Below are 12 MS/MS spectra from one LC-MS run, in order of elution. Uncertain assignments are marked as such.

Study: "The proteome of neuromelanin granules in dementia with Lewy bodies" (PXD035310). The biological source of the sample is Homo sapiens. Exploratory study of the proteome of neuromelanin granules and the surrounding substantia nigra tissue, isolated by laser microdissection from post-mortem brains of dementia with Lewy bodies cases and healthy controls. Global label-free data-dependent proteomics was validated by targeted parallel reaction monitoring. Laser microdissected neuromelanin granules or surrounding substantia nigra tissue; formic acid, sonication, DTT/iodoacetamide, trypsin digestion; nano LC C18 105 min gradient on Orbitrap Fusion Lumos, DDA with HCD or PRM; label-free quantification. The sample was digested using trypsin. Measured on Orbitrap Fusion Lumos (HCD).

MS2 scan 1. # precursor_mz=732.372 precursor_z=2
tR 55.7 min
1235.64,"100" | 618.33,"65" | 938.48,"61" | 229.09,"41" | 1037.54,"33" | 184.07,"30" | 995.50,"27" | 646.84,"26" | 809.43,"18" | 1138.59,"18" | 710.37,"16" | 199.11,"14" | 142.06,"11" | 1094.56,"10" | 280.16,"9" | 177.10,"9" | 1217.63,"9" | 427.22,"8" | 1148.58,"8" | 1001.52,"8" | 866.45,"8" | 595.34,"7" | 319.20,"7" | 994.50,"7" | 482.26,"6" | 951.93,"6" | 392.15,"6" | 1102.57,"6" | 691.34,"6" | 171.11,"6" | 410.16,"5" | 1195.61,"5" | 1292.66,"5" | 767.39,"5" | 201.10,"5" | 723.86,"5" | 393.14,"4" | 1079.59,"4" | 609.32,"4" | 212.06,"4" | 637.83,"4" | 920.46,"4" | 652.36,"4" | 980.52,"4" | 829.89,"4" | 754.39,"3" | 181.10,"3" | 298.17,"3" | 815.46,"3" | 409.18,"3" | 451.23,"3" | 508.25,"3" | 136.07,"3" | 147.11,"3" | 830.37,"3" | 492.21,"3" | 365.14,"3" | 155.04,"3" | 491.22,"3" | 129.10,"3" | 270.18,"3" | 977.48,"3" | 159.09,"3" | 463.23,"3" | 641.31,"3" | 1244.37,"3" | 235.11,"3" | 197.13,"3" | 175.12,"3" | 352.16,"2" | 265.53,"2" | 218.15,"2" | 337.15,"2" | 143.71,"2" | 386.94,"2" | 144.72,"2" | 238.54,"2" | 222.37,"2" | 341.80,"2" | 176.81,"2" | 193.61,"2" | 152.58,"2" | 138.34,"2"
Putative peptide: (+57.02)-GNPTVEVDLYTAK
Certainty: 0.75
Alternative assignments: n/a
Precursor neutral mass: 1462.729 Da
Peak assignments:
y1+	147.11
y2+	218.15
y3+	319.20
y4+	482.26
y5+	595.34
y6+	710.37
y7+	809.43
y8+	938.48
y9+	1037.54
y10+	1138.59
y11+	1235.64
y11++	618.33
b2+	229.09
y1-H2O+	129.10
y8-H2O+	920.46
y11-H2O+	1217.63
y11-H2O++	609.32
b2-NH3+	212.06
b4-H2O+	409.18
b4-NH3+	410.16
b5-H2O+	508.25
a2+	201.10
precursor-NH3++	723.86
internal-PT-CO	171.11
internal-PT-H2O	181.10
internal-PT	199.11
internal-PTV-H2O	280.16
internal-PTV	298.17
internal-PTVE	427.22
internal-PTVEVD	641.31
immonium Y	136.07

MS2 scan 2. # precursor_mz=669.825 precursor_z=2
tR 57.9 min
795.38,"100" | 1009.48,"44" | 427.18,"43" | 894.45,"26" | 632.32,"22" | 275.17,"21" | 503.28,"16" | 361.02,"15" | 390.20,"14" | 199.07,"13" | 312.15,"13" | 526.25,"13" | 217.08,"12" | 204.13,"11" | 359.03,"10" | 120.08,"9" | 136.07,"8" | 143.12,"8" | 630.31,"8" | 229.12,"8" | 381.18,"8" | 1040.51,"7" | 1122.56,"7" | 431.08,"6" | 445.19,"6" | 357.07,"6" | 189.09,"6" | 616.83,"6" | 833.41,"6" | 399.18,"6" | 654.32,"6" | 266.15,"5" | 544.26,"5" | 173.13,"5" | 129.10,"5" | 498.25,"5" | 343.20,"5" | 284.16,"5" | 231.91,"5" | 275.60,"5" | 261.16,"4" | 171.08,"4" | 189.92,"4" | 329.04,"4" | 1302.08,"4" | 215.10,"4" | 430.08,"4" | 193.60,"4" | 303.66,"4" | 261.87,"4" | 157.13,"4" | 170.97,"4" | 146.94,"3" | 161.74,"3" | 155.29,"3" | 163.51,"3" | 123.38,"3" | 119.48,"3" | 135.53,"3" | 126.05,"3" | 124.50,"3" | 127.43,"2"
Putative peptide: no confident match
Precursor neutral mass: 1337.635 Da

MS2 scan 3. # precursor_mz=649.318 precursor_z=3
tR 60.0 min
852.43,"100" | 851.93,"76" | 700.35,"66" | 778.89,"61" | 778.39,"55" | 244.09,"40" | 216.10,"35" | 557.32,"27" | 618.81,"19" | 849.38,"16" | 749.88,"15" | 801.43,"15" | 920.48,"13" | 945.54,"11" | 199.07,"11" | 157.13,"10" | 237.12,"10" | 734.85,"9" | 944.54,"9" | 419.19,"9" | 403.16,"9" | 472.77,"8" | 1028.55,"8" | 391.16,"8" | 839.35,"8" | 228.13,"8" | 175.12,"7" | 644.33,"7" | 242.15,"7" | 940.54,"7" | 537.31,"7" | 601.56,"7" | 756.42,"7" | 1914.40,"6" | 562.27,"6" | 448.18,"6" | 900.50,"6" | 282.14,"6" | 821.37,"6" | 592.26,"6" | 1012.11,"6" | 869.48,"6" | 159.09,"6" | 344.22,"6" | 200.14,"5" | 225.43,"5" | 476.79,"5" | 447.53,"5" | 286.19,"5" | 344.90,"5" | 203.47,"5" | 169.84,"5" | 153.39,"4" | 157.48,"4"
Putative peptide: (+57.02)-GEFGVYLVSDGSSRPYR
Certainty: 0.25
Alternative assignments: GE(+57.02)FGVYLVSDGSSRPYR (0.10)
Same sequence; the site is what is uncertain.
Precursor neutral mass: 1944.932 Da
Peak assignments (first sequence):
y1+	175.12
y10++	562.27
y11++	618.81
y12++	700.35
y13++	749.88
y14++	778.39
y15++	851.93
b2+	244.09
b3+	391.16
b4+	448.18
a2+	216.10
y14++ iso1	778.89
y15++ iso1	852.43

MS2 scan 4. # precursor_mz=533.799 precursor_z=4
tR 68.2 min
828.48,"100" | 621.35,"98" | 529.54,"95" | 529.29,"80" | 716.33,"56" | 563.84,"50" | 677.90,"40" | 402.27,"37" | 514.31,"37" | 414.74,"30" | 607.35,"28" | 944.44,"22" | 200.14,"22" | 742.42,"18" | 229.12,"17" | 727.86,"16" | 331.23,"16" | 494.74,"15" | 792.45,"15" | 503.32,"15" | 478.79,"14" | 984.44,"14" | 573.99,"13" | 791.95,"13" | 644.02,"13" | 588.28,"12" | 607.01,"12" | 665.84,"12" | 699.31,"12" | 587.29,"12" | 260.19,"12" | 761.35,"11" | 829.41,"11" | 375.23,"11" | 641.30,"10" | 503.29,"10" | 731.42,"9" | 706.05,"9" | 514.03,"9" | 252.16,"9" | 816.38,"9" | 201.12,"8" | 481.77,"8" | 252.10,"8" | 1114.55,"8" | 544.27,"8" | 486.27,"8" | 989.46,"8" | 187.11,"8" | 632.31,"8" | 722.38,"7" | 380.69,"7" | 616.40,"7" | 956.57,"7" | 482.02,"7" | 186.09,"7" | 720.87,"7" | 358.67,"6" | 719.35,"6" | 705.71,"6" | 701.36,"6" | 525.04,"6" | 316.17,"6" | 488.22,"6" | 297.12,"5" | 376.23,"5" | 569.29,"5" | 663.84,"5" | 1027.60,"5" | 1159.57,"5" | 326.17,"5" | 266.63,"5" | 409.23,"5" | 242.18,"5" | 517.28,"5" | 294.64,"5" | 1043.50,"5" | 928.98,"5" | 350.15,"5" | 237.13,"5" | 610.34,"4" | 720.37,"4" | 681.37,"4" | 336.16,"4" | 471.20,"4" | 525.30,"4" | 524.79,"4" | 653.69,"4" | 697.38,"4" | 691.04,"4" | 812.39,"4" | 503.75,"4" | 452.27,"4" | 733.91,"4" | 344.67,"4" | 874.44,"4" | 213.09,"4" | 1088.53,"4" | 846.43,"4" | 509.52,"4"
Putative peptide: (+57.02)-QQVHVELDVAKPDLTAALK
Certainty: 0.20
Alternative assignments: QQVH(+57.02)VELDVAKPDLTAALK (0.15)
Same sequence; the site is what is uncertain.
Precursor neutral mass: 2131.167 Da
Peak assignments (first sequence):
y2+	260.19
y3+	331.23
y4+	402.27
y5+	503.32
y5++	252.16
y6+	616.40
y7+	731.42
y8+	828.48
y8++	414.74
y9+	956.57
y9++	478.79
y10+	1027.60
y10++	514.31
y11++	563.84
y11+++	376.23
y12++	621.35
y13++	677.90
y13+++	452.27
y14++	742.42
y15++	791.95
y16+++	573.99
y17+++	607.01
b1+	186.09
b8++	503.75
y2-H2O+	242.18
b2-NH3+	297.12
b4-H2O++	266.63
b5-NH3+	632.31
b5-H2O++	316.17
b6-NH3+	761.35
b6-H2O++	380.69
b7-NH3+	874.44
b8-NH3+	989.46
b8-H2O++	494.74
b9-NH3+	1088.53
b9-H2O++	544.27
b10-NH3+	1159.57
precursor-H2O++++	529.29
precursor-NH3++++	529.54
internal-AK	200.14
internal-VE-CO	201.12
internal-PD	213.09
internal-VE	229.12
internal-VH	237.13
internal-PDL	326.17
internal-PDLTAA	569.29
y15++ iso1	792.45

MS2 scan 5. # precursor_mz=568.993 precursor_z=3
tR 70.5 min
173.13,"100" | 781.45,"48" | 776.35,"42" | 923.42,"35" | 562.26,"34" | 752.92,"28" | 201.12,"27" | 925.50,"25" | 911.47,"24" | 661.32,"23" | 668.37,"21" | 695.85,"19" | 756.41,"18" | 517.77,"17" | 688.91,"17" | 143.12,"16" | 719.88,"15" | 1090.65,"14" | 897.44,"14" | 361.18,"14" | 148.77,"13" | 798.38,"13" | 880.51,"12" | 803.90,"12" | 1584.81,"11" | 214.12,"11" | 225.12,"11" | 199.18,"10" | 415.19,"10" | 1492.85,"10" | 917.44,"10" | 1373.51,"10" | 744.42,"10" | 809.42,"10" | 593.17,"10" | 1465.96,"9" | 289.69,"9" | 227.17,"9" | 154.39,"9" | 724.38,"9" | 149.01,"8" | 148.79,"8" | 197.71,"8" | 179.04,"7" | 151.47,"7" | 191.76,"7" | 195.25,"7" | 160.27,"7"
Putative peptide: TVSGVNGPLVILDH(+57.02)VK
Certainty: 0.30
Alternative assignments: TVSGVNGPLVILD(+57.02)HVK (0.10)
Same sequence; the site is what is uncertain.
Precursor neutral mass: 1703.957 Da
Peak assignments (first sequence):
y5+	668.37
y6+	781.45
y7+	880.51
y9+	1090.65
y14++	752.92
b2+	201.12
y14-NH3++	744.42
a2+	173.13

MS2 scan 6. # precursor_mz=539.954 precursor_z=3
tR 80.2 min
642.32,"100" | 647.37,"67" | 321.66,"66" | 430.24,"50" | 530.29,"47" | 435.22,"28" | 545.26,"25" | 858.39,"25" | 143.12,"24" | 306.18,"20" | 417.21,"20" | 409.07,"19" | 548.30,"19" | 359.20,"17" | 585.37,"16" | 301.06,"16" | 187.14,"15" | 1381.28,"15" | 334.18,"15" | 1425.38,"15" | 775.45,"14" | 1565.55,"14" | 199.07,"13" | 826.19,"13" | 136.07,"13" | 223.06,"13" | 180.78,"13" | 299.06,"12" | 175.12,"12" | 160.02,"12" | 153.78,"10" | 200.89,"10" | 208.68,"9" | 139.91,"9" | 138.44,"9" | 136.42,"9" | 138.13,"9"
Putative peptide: (+57.02)-LYTLVLTDPDAPSR
Certainty: 0.75
Alternative assignments: n/a
Precursor neutral mass: 1616.840 Da
Peak assignments:
y1+	175.12
y3+	359.20
y4+	430.24
y5+	545.26
y6+	642.32
y6++	321.66
y8+	858.39
b2+	334.18
b3+	435.22
b4+	548.30
b5+	647.37
b3-H2O+	417.21
b4-H2O+	530.29
a1+	143.12
a2+	306.18
immonium Y	136.07

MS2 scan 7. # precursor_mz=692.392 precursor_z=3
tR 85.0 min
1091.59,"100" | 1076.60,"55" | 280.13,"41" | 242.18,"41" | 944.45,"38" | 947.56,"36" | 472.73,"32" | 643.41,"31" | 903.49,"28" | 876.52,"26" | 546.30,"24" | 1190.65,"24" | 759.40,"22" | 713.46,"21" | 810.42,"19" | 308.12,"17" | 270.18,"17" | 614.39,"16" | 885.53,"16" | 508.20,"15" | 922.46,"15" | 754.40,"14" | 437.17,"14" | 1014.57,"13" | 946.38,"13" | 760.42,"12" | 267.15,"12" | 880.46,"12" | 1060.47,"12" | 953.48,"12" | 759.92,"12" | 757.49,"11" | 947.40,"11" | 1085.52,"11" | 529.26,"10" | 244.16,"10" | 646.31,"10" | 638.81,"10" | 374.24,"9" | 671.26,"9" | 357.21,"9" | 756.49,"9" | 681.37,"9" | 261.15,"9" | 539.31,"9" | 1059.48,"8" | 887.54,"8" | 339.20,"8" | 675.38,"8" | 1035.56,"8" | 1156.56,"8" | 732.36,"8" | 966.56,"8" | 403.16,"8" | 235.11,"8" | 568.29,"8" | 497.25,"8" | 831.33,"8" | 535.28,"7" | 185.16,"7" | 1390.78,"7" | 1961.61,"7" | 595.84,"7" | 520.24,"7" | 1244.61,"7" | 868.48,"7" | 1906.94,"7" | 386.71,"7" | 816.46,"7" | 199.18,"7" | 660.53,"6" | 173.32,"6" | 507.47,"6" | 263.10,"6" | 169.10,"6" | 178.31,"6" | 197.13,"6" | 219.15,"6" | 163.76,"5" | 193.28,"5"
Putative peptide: K(+27.99)ISSIQSIVPALEIANAHR
Certainty: 0.90
Alternative assignments: n/a
PTMs: formylation on K1
Chemical formula: C91H155N27O28
From protein: 60 kDa heat shock protein, mitochondrial (HSPD1, P10809)
Precursor neutral mass: 2074.154 Da
Peak assignments:
y4+	497.25
y5+	568.29
y6+	681.37
y7+	810.42
y10+	1091.59
y10++	546.30
y11+	1190.65
y11++	595.84
y13+	1390.78
y14++	759.92
y15++	816.46
y17++	903.49
b2+	270.18
b3+	357.21
b7++	386.71
b3-H2O+	339.20
b5-H2O+	539.31
b7-H2O+	754.40
b9-H2O+	966.56
a2+	242.18
y14++ iso1	760.42

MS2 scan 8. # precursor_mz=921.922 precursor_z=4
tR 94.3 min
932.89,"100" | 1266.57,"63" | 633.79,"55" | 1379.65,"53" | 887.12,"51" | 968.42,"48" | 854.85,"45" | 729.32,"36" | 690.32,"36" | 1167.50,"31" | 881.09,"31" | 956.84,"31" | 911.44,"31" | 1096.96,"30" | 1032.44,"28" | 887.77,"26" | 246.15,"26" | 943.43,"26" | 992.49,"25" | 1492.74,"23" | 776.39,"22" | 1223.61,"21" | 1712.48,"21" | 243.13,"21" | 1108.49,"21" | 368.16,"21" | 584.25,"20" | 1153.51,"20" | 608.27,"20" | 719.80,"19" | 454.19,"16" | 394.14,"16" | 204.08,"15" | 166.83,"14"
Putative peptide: no peptide assigned
Precursor neutral mass: 3683.659 Da

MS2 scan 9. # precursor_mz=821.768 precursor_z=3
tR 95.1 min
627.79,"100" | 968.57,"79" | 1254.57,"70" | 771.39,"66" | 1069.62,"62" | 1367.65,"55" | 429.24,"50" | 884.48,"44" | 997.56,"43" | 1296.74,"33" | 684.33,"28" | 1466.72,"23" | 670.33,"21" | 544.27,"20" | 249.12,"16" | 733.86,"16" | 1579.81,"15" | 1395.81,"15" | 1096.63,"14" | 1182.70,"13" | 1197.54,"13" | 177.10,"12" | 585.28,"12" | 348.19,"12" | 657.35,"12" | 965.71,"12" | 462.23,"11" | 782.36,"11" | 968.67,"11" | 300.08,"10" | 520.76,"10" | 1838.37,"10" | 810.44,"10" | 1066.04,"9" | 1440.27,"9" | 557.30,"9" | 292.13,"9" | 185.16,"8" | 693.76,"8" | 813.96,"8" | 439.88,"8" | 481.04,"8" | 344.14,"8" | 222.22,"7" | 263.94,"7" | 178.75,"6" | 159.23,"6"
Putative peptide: YALNH(+57.02)PDTVEGLVLINIDPNAK
Certainty: 0.35
Alternative assignments: YALNHPD(+57.02)TVEGLVLINIDPNAK (0.15); (+57.02)-YALNHPDTVEGLVLINIDPNAK (0.10); YALNHPDTVE(+57.02)GLVLINIDPNAK (0.10)
Same sequence; the site is what is uncertain.
Precursor neutral mass: 2462.282 Da
Peak assignments (first sequence):
y4+	429.24
y5+	544.27
y6+	657.35
y7+	771.39
y8+	884.48
y9+	997.56
y10+	1096.63
b3+	348.19
b4+	462.23
b10+	1197.54
b11+	1254.57
b11++	627.79
b12+	1367.65
b12++	684.33
b13+	1466.72
b13++	733.86
b14+	1579.81

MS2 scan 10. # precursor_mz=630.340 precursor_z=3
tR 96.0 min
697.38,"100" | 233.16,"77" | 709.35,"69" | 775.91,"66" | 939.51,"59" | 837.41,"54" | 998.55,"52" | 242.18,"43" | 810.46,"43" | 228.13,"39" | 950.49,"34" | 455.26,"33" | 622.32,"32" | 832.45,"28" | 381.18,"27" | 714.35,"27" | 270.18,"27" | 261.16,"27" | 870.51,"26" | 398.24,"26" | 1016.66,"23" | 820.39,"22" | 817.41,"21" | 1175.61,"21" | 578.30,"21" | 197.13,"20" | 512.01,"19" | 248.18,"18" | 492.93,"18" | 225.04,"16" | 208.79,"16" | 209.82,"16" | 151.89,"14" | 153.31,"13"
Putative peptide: (+57.02)-VLQGLEIELQSQLSM(+15.99)K
Certainty: 0.75
Alternative assignments: n/a
Precursor neutral mass: 1887.998 Da
Peak assignments:
y3+	381.18
y5+	622.32
y6+	709.35
y7+	837.41
y8+	950.49
y15+++	578.30
b2+	270.18
b3+	398.24
b4+	455.26
b6+	697.38
b7+	810.46
b8+	939.51
y7-NH3+	820.39
a2+	242.18

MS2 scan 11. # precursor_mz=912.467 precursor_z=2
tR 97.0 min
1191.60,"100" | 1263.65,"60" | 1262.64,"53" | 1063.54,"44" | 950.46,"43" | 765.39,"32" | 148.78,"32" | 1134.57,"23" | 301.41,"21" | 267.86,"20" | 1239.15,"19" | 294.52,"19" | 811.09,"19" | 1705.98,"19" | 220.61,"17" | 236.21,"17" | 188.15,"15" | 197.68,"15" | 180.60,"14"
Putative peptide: VDFSLAGALNAGFK(+27.99)ETR
Certainty: 0.40
Alternative assignments: n/a
Precursor neutral mass: 1822.919 Da
Peak assignments:
y6+	765.39
y8+	950.46
y9+	1063.54
y10+	1134.57
y11+	1191.60
y12+	1262.64
b13+	1263.65

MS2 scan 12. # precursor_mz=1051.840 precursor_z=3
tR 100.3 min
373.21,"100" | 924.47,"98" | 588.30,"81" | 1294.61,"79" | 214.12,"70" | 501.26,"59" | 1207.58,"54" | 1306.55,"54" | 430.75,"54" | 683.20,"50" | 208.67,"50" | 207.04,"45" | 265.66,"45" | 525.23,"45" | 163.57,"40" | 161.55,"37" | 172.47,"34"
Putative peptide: NVTESPSFSAGDNPPVLFSSDFR(+0.98)ISGAPEK
Certainty: 0.40
Alternative assignments: n/a
Precursor neutral mass: 3152.498 Da
Peak assignments:
y3+	373.21
y5+	501.26
y6+	588.30
y11+	1207.58
y12+	1294.61
y17++	924.47
b2+	214.12
b13+	1306.55